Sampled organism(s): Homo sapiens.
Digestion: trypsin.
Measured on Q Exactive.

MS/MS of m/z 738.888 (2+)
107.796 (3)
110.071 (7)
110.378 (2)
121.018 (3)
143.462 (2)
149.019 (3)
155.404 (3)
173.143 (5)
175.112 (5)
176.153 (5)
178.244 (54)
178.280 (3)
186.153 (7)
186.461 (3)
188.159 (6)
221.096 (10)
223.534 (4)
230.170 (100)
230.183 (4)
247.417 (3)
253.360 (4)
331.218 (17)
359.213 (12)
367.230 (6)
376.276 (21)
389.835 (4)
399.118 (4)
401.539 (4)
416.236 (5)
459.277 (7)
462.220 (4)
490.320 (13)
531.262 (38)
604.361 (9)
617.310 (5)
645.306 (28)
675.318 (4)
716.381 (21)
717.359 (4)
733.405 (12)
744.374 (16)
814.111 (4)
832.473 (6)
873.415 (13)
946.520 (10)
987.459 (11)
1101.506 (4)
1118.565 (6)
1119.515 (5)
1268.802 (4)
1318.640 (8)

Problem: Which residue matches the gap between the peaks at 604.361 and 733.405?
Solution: The residue matching the gap of 129.044 is glutamate (E), residue mass 129.043.

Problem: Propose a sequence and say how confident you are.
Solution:
- [+229.1629]-EGDNVENNK[+229.1629] (99%)

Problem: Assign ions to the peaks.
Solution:
m/z 230.170: intact tag
m/z 531.262: b3
m/z 645.306: b4
m/z 716.381: y4-NH3
m/z 376.276: y1
m/z 331.218: a1
m/z 744.374: b5
m/z 873.415: b6
m/z 490.320: y2
m/z 733.405: y4
m/z 359.213: b1
m/z 987.459: b7
m/z 946.520: y6
m/z 604.361: y3
m/z 832.473: y5
m/z 1118.565: y8
m/z 617.310: a4
m/z 416.236: b2
m/z 1101.506: b8

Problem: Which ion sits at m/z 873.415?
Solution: m/z 873.415 is identified as b6, representing the first 6 residues (EGDNVE), charge 1+.

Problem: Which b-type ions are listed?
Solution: b1, b2, b3, b4, b5, b6, b7 and b8.

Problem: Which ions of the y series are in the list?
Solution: y1, y2, y3, y4, y5, y6 and y8.